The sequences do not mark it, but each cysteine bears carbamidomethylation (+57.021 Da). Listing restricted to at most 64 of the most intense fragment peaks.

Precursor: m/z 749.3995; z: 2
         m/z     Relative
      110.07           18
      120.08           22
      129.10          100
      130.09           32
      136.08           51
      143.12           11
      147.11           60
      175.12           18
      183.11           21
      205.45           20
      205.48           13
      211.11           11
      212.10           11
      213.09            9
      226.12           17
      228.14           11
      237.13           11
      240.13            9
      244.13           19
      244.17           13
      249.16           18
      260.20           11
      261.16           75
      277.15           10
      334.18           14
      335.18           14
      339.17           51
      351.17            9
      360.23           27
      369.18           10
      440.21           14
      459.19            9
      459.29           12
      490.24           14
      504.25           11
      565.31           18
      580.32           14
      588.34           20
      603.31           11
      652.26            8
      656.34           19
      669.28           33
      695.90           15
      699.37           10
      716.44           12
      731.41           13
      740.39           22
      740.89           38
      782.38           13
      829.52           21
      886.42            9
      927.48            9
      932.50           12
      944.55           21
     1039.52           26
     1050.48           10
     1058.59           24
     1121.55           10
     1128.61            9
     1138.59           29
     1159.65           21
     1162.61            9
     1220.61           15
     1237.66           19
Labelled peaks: 147.11 [y1 +K], 261.16 [y2 +N], 360.23 [y3 +V], 459.29 [y4 +V], 588.34 [y5 +E], 716.44 [y6 +K], 829.52 [y7 +L], 944.55 [y8 +D], 1058.59 [y9 +N], 1159.65 [y10 +T], 580.32 [y10(2+)], 211.11 [b2 +(-18.01)-EV], 339.17 [b3 +Q], 440.21 [b4 +T], 669.28 [b6 +ND], 782.38 [b7 +L], 1039.52 [b9 +KE], 1138.59 [b10 +V], 1237.66 [b11 +V], 129.10 [y1-H2O], 130.09 [y1-NH3], 244.13 [y2-NH3], 652.26 [b6-NH3], 1121.55 [b10-NH3], 1220.61 [b11-NH3], 183.11 [a2], 740.39 [parent-H2O(2+)], 740.89 [parent-NH3(2+)], 228.14 [VQ internal], 459.19 [QTND internal]
Ranked matches:
  (-18.01)-EVQTNDLKEVVNK (prob. 75%)
Neutral mass: 1496.784 Da

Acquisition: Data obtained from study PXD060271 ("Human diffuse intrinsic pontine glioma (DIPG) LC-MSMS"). The sample was obtained from Homo sapiens. The study examines how H3.3K27M oncohistones drive CREB5/ID1 expression to sustain stem-like states in diffuse intrinsic pontine glioma (DIPG) cells, and how CREB5 works with the chromatin remodeler BRG1. This dataset is an anti-Flag immunoprecipitation mass spectrometry experiment in DIPG cells, comparing a Flag-tagged bait with an empty vector control. Conditions of this sample: material: cells; extract: anti-Flag immunoprecipitation. Proteolytic enzyme: trypsin. MS/MS on Q Exactive HF, fragmentation by HCD.